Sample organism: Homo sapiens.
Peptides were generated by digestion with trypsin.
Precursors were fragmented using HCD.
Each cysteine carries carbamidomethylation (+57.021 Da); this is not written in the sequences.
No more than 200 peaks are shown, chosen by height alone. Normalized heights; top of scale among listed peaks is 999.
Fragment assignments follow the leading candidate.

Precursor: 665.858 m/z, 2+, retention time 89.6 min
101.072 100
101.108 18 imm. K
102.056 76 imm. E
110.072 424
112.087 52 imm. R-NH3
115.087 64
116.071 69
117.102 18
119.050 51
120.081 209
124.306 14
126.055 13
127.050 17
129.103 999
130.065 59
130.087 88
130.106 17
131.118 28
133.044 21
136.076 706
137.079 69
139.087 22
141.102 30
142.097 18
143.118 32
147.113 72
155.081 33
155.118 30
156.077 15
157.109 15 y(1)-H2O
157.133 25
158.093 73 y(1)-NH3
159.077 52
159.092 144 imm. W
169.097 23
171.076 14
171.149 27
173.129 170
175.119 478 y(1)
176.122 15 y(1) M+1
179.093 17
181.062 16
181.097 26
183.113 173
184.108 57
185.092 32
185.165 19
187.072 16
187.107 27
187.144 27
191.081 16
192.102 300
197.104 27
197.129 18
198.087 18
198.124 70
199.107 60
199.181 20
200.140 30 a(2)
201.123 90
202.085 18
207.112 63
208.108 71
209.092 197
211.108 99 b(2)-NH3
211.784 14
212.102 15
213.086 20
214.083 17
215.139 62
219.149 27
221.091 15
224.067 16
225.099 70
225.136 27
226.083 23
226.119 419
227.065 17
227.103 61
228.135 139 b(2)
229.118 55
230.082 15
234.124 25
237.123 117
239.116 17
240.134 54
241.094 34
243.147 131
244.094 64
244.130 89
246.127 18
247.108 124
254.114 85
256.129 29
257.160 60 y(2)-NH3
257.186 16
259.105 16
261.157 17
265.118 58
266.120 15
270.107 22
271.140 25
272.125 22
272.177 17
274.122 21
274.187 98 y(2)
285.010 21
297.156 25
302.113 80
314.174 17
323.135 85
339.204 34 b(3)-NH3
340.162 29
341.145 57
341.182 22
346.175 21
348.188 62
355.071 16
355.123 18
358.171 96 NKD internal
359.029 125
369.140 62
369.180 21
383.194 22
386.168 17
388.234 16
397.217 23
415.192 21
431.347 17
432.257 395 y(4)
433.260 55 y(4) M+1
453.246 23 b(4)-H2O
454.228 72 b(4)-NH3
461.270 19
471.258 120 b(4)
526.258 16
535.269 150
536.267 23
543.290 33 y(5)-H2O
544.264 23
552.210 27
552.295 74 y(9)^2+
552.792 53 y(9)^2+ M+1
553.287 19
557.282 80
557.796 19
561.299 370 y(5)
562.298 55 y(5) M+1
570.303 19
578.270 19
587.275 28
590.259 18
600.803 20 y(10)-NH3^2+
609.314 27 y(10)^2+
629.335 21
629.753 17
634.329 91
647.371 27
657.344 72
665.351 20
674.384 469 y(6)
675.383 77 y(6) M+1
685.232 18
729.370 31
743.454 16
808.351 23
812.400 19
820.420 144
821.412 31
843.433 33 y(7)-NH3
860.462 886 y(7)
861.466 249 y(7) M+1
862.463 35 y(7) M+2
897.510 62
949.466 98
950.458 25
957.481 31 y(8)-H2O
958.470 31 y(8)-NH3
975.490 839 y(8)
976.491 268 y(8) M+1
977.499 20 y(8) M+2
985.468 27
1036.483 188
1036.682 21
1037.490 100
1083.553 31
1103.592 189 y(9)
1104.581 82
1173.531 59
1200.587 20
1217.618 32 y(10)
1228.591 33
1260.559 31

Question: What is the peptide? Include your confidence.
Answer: INKDWLEGTVR
Chance of being right: 0.99

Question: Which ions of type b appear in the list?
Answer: b2 and b4.

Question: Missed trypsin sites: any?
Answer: Uncut after K3; total 1.

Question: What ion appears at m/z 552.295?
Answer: At m/z 552.295 the ion is y(9)^2+, which denotes the last 9 residues (KDWLEGTVR), charge 2+.

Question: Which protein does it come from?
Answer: Neutrophil cytosol factor 4 (NCF4, Q15080), residues 203 to 213.